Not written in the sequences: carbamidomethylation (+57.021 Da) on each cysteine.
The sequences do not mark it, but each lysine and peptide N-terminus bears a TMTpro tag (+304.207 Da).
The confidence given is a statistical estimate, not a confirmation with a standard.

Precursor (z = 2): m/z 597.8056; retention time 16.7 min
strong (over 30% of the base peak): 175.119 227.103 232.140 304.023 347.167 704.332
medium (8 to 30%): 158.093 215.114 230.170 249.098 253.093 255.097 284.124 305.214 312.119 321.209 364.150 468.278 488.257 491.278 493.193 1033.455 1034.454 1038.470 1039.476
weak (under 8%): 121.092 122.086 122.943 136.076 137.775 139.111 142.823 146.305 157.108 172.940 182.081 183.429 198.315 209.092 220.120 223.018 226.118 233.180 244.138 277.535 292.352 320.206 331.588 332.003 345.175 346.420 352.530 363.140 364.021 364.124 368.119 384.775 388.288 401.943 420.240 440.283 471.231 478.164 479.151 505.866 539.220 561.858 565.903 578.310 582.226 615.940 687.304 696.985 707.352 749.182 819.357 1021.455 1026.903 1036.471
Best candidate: ADSENQAR
Confidence: strong, 95%
Not ruled out: -
Modifications: only the fixed ones; Formula: C41[13C]7H80N14[15N]2O19; Precursor error: +0.4 ppm; Share of listed intensity explained: 22%; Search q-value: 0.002; Protein: Elongation factor-like GTPase 1 (Efl1, A6JCK4); Residues: 1088-1095; Residues whose order the peaks leave open: N5-A7
What each peak is:
* 157.108 = y1-H2O
* 158.093 = y1-NH3
* 175.119 = y1
* 305.214 = intact tag
* 471.231 = y4-NH3
* 488.257 = y4
* 491.278 = b2
* 578.310 = b3
* 687.304 = y6-NH3
* 704.332 = y6
* 707.352 = b4
* 819.357 = y7

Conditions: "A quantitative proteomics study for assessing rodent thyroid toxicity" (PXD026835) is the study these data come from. Source species: Rattus norvegicus. The sample: strain: Wistar (RjHan:WI), male; material: liver; fraction: 2. The digesting enzyme was trypsin. The measurements used Q Exactive HF as the mass spectrometer and HCD for fragmentation.